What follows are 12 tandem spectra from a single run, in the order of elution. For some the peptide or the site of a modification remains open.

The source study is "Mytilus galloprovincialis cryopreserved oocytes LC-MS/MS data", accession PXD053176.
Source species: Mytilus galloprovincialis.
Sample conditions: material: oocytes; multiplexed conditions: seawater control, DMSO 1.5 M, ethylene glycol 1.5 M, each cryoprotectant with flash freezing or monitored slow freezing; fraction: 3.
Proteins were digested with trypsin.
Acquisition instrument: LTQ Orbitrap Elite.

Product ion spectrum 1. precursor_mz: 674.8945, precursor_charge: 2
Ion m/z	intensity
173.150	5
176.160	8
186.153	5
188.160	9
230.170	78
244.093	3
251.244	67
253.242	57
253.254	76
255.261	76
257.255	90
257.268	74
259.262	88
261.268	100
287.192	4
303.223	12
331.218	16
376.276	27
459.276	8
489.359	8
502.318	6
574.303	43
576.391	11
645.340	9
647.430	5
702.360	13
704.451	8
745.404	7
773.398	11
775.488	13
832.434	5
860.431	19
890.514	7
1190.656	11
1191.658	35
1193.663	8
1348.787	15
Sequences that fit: unidentified

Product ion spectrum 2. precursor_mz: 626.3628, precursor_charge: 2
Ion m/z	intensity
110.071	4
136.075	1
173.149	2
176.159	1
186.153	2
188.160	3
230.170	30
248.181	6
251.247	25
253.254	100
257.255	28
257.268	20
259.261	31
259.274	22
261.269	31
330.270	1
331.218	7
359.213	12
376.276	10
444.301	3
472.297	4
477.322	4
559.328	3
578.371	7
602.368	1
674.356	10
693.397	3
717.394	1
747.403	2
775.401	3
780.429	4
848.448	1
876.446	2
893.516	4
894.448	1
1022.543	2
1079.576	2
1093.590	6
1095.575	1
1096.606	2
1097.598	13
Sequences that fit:
1. [TMT6plex]-ELSDTTK[TMT6plex]: highly likely
PTMs: a TMT 6/10/11-plex tag on the N-terminus and a TMT 6/10/11-plex tag on K7 | Monoisotopic mass: 1250.7124 Da | Intensity explained: 25%
Labelled peaks:
376.276: y1
477.322: y2
578.371: y3
693.397: y4
780.429: y5
893.516: y6
359.213: b1
472.297: b2
559.328: b3
674.356: b4
775.401: b5
876.446: b6
331.218: a1
444.301: a2
747.403: a5
230.170: intact tag

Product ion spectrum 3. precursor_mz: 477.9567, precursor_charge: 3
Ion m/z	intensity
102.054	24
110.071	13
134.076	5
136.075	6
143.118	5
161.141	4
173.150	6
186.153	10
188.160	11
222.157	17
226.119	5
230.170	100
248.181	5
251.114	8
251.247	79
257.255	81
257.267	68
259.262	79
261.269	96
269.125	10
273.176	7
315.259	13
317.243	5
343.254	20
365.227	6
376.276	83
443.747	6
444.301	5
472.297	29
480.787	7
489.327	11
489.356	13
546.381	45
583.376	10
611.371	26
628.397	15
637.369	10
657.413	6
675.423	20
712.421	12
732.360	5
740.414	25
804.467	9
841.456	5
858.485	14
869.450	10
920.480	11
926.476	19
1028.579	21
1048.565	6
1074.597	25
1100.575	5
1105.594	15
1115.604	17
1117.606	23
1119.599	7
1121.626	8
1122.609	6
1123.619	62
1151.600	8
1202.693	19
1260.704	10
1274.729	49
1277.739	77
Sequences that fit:
1. [TMT6plex]-LEREEGIK[TMT6plex]: almost certain
PTMs: a TMT 6/10/11-plex tag on the N-terminus and a TMT 6/10/11-plex tag on K8 | Monoisotopic mass: 1430.8499 Da | Intensity explained: 33% | Organism: Mytilus galloprovincialis
Labelled peaks:
376.276: y1
489.356: y2
546.381: y3
675.423: y4
804.467: y5
480.787: y6++
343.254: b1
472.297: b2
628.397: b3
443.747: b5++
657.413: y4-H2O
611.371: b3-NH3
740.414: b4-NH3
869.450: b5-NH3
926.476: b6-NH3
315.259: a1
444.301: a2
102.054: imm E
230.170: intact tag

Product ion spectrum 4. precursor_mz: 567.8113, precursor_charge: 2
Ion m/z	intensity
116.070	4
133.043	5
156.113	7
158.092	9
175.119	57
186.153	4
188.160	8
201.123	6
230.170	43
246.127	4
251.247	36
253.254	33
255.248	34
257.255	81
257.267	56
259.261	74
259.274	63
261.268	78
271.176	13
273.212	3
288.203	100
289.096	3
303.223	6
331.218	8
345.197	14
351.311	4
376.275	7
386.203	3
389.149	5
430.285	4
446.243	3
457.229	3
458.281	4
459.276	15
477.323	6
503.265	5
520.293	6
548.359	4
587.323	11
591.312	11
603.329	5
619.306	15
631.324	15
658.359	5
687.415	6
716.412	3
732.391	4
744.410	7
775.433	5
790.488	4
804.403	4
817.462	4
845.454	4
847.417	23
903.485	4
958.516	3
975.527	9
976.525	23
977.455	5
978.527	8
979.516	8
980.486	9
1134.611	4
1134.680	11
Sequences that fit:
1. [TMT6plex]-TQC[Carbamidomethyl]IDIR: highly likely
PTMs: a TMT 6/10/11-plex tag on the N-terminus and carbamidomethylation on C3 | Monoisotopic mass: 1133.6066 Da | Intensity explained: 32%
Labelled peaks:
175.119: y1
288.203: y2
804.403: y6
331.218: b1
459.276: b2
619.306: b3
732.391: b4
847.417: b5
158.092: y1-NH3
271.176: y2-NH3
386.203: y3-NH3
303.223: a1
591.312: a3
1134.611: prec
389.149: int. C[Carbamidomethyl]ID
133.043: imm C(cam)
230.170: intact tag
Probably mixed in: [TMT6plex]-SEGQLTLR (2+), giving b2 446.243, b3 503.265, b4 631.324, y6 687.415, b5 744.410, b6 845.454

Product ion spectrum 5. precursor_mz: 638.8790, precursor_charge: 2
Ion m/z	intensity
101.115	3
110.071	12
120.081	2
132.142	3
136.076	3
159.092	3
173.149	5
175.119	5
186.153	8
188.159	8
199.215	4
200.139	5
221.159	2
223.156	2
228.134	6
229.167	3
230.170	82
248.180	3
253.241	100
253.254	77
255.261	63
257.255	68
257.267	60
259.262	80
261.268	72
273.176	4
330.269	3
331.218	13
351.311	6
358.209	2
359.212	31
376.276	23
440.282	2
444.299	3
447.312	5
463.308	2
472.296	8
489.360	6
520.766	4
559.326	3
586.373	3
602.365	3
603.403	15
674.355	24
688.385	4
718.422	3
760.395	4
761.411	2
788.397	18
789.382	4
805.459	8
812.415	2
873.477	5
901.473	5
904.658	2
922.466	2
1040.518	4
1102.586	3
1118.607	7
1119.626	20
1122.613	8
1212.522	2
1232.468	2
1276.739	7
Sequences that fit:
1. [TMT6plex]-ELSDNIK[TMT6plex]: more likely than not
Labelled peaks:
376.276: y1
489.360: y2
603.403: y3
718.422: y4
805.459: y5
359.212: b1
472.296: b2
559.326: b3
674.355: b4
788.397: b5
901.473: b6
586.373: y3-NH3
331.218: a1
444.299: a2
230.170: intact tag

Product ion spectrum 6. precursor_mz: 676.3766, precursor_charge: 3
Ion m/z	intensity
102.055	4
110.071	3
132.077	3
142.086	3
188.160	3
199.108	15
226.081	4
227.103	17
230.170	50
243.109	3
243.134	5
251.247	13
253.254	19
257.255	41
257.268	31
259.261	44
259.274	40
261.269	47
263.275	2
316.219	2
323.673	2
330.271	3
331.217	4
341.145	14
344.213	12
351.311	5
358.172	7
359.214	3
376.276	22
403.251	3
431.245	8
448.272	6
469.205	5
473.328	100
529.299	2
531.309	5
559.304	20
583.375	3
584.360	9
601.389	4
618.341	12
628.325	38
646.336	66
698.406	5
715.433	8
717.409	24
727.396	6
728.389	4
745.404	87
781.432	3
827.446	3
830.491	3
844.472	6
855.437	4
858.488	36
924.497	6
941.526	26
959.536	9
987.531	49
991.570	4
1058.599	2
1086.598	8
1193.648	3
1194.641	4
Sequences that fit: unidentified

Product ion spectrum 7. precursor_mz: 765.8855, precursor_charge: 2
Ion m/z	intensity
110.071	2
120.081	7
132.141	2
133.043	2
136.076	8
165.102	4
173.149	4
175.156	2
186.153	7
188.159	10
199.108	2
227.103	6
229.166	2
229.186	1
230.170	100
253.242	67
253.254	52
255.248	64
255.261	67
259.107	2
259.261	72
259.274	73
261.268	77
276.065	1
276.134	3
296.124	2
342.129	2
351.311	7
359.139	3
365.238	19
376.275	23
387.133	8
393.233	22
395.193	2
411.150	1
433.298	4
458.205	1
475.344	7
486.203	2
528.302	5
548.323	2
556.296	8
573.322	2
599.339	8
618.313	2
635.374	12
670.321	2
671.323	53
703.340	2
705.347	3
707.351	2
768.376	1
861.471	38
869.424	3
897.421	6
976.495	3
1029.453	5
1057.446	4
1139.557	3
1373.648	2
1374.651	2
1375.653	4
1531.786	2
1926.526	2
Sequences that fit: no confident match
Several fragments fit a peptide of similar m/z: [TMT6plex]-YYDPEC[Carbamidomethyl]VK[TMT6plex] (2+), giving y1 376.275, y2 475.344, b2 556.296, y3 635.374, b3 671.323, b4 768.376, y5 861.471, b5 897.421, y6 976.495, b6 1057.446, y7 1139.557

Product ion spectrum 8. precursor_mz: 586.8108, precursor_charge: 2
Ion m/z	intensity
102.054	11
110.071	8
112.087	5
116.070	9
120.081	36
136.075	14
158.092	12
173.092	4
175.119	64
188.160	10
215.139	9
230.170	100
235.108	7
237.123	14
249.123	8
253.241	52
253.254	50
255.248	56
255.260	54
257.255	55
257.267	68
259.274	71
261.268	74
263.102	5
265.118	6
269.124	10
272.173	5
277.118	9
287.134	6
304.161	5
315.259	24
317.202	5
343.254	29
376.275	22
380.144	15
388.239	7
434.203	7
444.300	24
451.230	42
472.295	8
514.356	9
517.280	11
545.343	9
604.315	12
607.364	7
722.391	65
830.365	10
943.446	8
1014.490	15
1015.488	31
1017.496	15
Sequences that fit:
1. [TMT6plex]-ITYDFER: highly likely
PTMs: a TMT 6/10/11-plex tag on the N-terminus | Monoisotopic mass: 1171.6076 Da | Intensity explained: 39%
Labelled peaks:
175.119: y1
304.161: y2
451.230: y3
830.365: y6
343.254: b1
444.300: b2
607.364: b3
722.391: b4
158.092: y1-NH3
287.134: y2-NH3
434.203: y3-NH3
315.259: a1
380.144: int. TYD
102.054: imm E
112.087: imm R-NH3
120.081: imm F
136.075: imm Y
230.170: intact tag

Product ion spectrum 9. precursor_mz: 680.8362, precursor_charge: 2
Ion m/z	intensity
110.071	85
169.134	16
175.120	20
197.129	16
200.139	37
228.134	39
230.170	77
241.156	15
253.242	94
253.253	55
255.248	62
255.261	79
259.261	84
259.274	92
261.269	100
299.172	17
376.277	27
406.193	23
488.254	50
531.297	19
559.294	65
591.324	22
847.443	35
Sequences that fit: not identified

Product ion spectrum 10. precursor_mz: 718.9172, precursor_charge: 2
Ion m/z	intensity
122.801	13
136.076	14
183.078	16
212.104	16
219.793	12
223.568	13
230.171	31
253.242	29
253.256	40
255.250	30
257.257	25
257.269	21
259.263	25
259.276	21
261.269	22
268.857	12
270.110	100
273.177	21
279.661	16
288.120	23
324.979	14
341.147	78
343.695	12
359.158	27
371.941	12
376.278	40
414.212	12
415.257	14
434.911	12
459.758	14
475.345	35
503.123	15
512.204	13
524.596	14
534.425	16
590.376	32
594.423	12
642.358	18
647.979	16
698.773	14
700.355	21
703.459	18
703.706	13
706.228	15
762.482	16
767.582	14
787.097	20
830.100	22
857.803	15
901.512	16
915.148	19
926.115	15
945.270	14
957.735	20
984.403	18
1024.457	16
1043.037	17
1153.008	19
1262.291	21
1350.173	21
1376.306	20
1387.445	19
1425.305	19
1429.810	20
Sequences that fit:
1. [Acetyl]-SASAVYILDVK[TMT6plex]: more likely than not
Labelled peaks:
376.278: y1
475.345: y2
590.376: y3
703.459: y4
288.120: b3
359.158: b4
183.078: b2-H2O
270.110: b3-H2O
341.147: b4-H2O
136.076: imm Y
230.171: intact tag

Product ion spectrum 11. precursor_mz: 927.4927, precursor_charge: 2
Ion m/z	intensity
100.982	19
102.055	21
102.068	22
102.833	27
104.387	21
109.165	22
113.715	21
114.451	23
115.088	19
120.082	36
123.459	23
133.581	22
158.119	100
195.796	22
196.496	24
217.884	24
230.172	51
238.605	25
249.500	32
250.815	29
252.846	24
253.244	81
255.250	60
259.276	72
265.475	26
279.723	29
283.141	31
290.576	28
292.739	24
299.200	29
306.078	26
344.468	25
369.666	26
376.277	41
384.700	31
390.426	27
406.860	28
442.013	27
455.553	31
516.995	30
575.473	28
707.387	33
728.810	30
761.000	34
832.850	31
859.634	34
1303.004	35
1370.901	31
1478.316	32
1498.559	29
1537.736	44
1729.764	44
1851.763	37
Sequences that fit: not identified

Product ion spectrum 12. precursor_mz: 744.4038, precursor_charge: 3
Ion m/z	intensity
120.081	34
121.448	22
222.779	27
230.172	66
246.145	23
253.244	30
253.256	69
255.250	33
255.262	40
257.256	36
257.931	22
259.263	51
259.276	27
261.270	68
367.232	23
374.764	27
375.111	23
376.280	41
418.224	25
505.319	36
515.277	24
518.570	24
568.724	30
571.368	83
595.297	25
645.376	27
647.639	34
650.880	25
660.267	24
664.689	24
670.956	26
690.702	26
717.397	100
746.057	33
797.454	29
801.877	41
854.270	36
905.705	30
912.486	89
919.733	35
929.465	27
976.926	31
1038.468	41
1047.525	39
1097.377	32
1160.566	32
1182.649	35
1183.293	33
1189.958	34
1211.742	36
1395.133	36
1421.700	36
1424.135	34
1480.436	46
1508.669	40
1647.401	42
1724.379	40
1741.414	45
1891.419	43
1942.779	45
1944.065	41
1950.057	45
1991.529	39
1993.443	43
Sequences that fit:
1. [TMT6plex]-LLDPEDINVEFPDEK[TMT6plex]: about even
Labelled peaks:
376.280: y1
505.319: y2
717.397: y4
571.368: b3
797.454: b5
912.486: b6
595.297: y8-NH3++
120.081: imm F
230.172: intact tag